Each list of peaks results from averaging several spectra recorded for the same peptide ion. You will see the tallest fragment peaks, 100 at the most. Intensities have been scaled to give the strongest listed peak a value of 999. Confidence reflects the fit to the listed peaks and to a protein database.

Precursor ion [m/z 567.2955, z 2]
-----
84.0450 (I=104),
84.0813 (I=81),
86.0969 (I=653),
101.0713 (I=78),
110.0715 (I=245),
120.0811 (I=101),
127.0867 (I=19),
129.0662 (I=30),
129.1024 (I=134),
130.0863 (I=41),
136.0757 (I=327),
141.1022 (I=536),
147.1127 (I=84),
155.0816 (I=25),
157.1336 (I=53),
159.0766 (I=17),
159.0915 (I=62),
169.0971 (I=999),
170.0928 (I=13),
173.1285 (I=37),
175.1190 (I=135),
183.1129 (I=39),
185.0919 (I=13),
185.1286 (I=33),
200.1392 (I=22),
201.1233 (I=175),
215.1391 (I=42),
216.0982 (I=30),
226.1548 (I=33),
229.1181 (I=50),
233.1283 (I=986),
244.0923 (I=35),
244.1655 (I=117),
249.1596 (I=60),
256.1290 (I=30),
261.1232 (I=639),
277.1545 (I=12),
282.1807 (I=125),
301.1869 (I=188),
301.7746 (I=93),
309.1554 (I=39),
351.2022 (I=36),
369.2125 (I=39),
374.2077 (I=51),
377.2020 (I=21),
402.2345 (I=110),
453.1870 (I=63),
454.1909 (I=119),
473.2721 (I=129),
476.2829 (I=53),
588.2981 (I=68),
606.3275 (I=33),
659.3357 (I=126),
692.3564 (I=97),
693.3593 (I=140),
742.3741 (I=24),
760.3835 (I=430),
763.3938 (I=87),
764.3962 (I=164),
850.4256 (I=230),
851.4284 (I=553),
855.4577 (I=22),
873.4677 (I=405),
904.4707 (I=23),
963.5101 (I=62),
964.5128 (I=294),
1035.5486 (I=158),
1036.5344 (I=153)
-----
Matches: {"PYITADATGPK": "very high, 99%"}
PTMs: none | Chemical formula: C51H80N12O17 | Theoretical neutral mass: 1132.5764 Da | Share of listed intensity explained: 49% | Cleavages seen: 10 of 10 | Protein's organism: Escherichia coli | Order not fixed by the main ion series: none
Explained peaks:
| m/z | ion |
|---|---|
| 84.0813 | imm K-NH3 |
| 86.0969 | imm L/I |
| 127.0867 | int GP-CO |
| 129.1024 | y1-H2O |
| 130.0863 | y1-NH3 |
| 136.0757 | imm Y |
| 147.1127 | y1 |
| 155.0816 | int GP |
| 159.0766 | int TG |
| 215.1391 | int IT |
| 226.1548 | y2-H2O |
| 233.1283 | a2 |
| 244.1655 | y2 |
| 249.1596 | int YI-CO |
| 256.1290 | int TGP |
| 261.1232 | b2 |
| 277.1545 | int YI |
| 301.1869 | y3 |
| 374.2077 | b3 |
| 402.2345 | y4 |
| 473.2721 | y5 |
| 588.2981 | y6 |
| 659.3357 | y7 |
| 742.3741 | y8-H2O |
| 760.3835 | y8 |
| 855.4577 | y9-H2O |
| 873.4677 | y9 |
| 1036.5344 | y10 |

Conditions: Sample origin: Escherichia coli. Fragmentation: HCD.